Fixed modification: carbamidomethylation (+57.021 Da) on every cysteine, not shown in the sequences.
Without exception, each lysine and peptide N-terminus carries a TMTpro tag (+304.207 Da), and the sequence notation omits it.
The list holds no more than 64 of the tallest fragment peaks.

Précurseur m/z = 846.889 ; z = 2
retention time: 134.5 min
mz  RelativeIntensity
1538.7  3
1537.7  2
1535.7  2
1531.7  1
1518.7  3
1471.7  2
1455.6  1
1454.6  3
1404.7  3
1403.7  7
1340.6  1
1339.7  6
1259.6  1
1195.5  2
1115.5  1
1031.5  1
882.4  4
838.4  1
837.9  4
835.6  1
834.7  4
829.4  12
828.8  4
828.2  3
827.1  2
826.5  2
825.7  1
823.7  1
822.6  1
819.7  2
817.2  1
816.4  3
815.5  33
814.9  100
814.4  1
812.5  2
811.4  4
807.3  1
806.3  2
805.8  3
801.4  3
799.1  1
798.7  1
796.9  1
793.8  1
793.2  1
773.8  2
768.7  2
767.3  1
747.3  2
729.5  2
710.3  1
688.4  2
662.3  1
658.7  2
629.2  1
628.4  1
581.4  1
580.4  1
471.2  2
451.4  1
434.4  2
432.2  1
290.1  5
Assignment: EM(ox)TEGYGSLDDR - 0.90
Modified residues: oxidation on M2
Chemical formula: C63[13C]7H110N16[15N]2O28S
Backbone bonds with an ion: 4 of 11
Order not fixed by the main ion series: M2-E4, G5-D10
Identified fragments:
290.1	y2
882.4	y8
434.4	b1
811.4	b4
1403.7	b10
1518.7	b11
837.9	parent-H2O^2+
812.5	b4 isotope
1404.7	b10 isotope

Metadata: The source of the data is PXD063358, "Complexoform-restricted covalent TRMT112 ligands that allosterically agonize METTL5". Species of origin: Homo sapiens. Sample details: strain: Ramos; material: cells; extract: streptavidin enrichment of probe-labelled proteins (protein-directed ABPP); method: TMT multiplex, MS3, Orbitrap; multiplexed conditions: DMSO or competitors FWG-1A, FWG-1B, FWG-2A, FWG-2B (50 µM, 3 h) followed by alkyne probes FWG-3A, FWG-3B, FWG-4A, FWG-4B (10 µM, 1 h); fraction: 02. The proteins underwent trypsin digestion. These are CID spectra. MS2 resolution: low (0.5 m/z tolerance).